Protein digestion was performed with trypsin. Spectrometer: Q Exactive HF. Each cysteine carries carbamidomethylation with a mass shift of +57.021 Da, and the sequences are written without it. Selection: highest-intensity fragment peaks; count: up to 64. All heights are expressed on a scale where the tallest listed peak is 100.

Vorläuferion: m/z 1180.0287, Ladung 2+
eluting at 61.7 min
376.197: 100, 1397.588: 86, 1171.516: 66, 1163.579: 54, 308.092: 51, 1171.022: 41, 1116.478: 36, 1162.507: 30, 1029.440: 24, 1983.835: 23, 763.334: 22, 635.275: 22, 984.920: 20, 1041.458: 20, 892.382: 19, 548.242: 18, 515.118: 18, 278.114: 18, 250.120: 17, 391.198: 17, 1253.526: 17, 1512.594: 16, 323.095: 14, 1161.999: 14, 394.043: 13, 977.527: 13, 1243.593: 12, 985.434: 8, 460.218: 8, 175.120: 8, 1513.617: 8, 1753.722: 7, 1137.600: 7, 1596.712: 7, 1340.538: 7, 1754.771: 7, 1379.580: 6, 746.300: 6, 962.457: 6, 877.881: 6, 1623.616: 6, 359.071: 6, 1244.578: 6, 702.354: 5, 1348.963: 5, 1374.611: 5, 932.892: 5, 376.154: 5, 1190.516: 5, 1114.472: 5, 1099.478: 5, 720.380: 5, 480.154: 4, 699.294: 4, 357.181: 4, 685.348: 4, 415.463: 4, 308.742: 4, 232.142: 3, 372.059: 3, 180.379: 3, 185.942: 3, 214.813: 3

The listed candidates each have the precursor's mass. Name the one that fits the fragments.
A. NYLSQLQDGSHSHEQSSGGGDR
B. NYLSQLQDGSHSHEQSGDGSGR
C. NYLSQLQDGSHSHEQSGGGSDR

Option B. Matched b and y ions by option: 20 for A, 23 for B and 20 for C.

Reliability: confident, 99%
Fragment matches: 175.12: y1, 232.14: y2, 376.20: y4, 548.24: y6, 635.28: y7, 763.33: y8, 892.38: y9, 1029.44: y10, 1116.48: y11, 1253.53: y12, 1340.54: y13, 1397.59: y14, 699.29: y14 2+, 1512.59: y15, 1753.72: y17, 984.92: y19 2+, 1041.46: y20 2+, 278.11: b2, 391.20: b3, 962.46: b8, 1243.59: b11, 1596.71: b14, 1983.84: b18, 746.30: y8-NH3, 1379.58: y14-H2O, 1623.62: y16-NH3, 932.89: y18-NH3 2+, 1114.47: y21-NH3 2+, 460.22: b4-H2O, 702.35: b6-NH3, 250.12: a2, 1171.02: precursor-H2O 2+, 1171.52: precursor-NH3 2+, 357.18: internal-LQD